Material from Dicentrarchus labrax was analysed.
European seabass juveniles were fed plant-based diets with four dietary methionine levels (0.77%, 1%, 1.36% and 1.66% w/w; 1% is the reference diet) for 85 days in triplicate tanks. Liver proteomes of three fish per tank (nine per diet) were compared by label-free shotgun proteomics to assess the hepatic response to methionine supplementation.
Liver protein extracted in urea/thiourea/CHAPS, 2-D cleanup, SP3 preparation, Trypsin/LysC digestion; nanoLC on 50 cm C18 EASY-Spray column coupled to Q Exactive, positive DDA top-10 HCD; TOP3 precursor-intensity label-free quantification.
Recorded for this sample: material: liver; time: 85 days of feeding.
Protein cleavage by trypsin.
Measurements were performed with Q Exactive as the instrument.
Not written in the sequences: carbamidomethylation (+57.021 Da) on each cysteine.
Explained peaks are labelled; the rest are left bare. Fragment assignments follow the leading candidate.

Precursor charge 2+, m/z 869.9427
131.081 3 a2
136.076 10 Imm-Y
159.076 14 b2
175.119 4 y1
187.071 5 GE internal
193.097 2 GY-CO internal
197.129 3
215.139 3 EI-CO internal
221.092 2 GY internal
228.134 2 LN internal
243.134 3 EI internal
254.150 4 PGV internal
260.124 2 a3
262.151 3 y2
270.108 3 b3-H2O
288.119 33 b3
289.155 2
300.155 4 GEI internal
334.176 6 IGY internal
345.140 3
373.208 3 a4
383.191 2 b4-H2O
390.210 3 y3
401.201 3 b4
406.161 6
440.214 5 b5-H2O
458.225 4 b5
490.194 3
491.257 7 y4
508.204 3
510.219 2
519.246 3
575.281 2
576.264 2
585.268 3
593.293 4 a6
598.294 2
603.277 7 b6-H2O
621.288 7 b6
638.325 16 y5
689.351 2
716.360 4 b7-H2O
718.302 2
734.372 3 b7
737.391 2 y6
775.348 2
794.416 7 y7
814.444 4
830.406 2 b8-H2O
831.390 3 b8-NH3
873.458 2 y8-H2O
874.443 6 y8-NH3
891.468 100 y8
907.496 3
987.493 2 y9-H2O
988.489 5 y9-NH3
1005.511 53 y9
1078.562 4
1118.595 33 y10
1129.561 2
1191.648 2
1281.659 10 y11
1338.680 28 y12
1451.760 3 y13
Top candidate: TGEIGYLNPGVFTQSR (prob. 99%)
Elemental formula: C77H119N21O25 | Monoisotopic mass: 1737.8686 Da | Precursor mass error: +1.3 ppm | Matched intensity: 88% | Protein: Vitamin K-dependent gamma-carboxylase (ggcx, A0A8C4GZB5) | Species: Dicentrarchus labrax | Neutral mass: 1737.871 Da